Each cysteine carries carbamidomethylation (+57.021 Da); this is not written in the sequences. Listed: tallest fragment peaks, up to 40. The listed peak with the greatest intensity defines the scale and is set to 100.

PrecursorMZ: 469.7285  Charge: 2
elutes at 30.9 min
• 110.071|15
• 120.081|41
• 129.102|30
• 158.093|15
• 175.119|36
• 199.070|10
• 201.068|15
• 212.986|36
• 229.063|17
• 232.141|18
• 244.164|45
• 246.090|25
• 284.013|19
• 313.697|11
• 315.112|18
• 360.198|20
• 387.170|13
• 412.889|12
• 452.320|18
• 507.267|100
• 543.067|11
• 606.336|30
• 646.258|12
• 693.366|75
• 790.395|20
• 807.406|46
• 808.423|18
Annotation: {"175.119": "y1", "232.141": "y2", "360.198": "y3", "507.267": "y4", "606.336": "y5", "693.366": "y6", "807.406": "y7", "246.090": "b2", "158.093": "y1-NH3", "229.063": "b2-NH3", "315.112": "b3-H2O", "120.081": "imm(F)"}
Peptide candidates:
#1 MNSVFQGR, confident
Modified residues: none | Chemical formula: C39H63N13O12S | Theoretical neutral mass: 937.4440 Da | Error: -1.6 ppm | Share of listed intensity explained: 61% | Bond coverage: 7 of 7 | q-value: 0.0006 | Taxon: Enterococcus faecalis | Order not fixed by the main ion series: none

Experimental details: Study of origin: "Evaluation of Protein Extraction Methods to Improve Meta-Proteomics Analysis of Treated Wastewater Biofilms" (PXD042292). Lysis at 99 °C in method-specific buffer, TCA precipitation, acetone washes, urea resuspension, FASP trypsin digestion, C18 desalting; nanoLC on PepMap C18 (98 min gradient), Q Exactive HF, DDA top-20 HCD. Enzyme: trypsin. Measured on Q Exactive HF.